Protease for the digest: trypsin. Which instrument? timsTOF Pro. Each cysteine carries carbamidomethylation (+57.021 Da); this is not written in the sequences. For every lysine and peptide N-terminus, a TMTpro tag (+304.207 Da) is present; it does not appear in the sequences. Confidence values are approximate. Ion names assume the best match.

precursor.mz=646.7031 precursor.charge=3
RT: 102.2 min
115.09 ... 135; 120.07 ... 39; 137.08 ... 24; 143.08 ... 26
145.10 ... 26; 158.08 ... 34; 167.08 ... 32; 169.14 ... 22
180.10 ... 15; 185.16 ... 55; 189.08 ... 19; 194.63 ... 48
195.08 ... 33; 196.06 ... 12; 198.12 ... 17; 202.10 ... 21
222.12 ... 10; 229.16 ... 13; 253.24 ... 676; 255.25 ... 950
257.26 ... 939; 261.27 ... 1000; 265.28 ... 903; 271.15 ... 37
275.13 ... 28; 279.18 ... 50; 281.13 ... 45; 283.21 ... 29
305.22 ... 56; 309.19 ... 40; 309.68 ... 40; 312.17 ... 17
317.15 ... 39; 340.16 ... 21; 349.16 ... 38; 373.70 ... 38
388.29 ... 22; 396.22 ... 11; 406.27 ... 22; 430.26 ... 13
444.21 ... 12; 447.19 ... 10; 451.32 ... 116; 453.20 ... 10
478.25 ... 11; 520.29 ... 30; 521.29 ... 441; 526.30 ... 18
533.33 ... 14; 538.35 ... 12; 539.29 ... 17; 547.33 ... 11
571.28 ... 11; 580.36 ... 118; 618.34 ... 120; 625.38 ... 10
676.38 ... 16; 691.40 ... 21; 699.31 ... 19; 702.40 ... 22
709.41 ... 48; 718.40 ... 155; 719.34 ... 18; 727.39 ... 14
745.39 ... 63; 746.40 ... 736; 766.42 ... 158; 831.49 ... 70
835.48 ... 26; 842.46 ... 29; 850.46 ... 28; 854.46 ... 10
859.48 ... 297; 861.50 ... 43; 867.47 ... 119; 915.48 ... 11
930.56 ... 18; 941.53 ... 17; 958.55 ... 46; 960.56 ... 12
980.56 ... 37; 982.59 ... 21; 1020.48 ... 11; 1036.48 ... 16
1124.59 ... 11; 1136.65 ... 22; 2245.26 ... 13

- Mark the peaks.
  m/z 451.32: y1
m/z 580.36: y2
m/z 709.41: y3
m/z 766.42: y4
m/z 867.47: y5
m/z 980.56: y6
m/z 406.27: b1
m/z 521.29: b2
m/z 618.34: b3
m/z 746.40: b4
m/z 859.48: b5
m/z 958.55: b6
m/z 691.40: y3-18
m/z 842.46: b5-17
m/z 941.53: b6-17
m/z 718.40: a4
m/z 831.49: a5
m/z 930.56: a6
m/z 305.22: whole tag

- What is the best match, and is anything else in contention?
  1) TDPQLVITGEEK | almost certain, 99%

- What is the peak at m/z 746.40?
  Identity of m/z 746.40: b4 - the first 4 residues (TDPQ), charge 1+.

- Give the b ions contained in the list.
  b1, b2, b3, b4, b5 and b6.